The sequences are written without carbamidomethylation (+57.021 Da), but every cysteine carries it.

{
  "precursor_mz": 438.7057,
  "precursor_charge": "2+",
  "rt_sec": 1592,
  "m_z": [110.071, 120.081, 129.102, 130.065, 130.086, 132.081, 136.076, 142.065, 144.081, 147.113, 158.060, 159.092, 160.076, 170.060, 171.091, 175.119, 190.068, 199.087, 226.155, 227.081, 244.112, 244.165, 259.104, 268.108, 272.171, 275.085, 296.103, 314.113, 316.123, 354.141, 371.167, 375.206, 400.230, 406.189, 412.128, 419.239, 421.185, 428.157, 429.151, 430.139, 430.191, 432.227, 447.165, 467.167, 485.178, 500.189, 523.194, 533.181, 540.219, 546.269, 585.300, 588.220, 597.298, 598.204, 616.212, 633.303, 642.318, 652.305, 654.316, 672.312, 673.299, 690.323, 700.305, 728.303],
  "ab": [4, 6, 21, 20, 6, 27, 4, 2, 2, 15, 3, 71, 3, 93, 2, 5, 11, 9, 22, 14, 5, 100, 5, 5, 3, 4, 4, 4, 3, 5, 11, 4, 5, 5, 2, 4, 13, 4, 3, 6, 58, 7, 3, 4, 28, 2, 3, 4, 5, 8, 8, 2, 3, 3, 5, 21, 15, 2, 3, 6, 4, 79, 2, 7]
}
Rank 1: WGSNGMPK (almost certain, 99%)
Modified residues: none; Formula: C38H57N11O11S; Precursor error: +1.0 ppm; Backbone bonds with an ion: 7 of 7; Species: Homo sapiens; Order not shown by the fragments: none
Annotation:
y2 244.165
y7 690.323
Imm-W 159.092
p-NH3^2+ 430.191
b5-NH3 485.178
y2-H2O 226.155
y6 633.303
y1-H2O 129.102
y1 147.113
y5 546.269
y4 432.227
y1-NH3 130.086
y7-H2O 672.312
b6-NH3 616.212
GSN internal 259.104
y7-NH3 673.299
b4-NH3 428.157
y3 375.206
GSNG internal 316.123

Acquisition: Sample origin: Homo sapiens. The digesting enzyme was trypsin. The spectra were recorded with HCD fragmentation.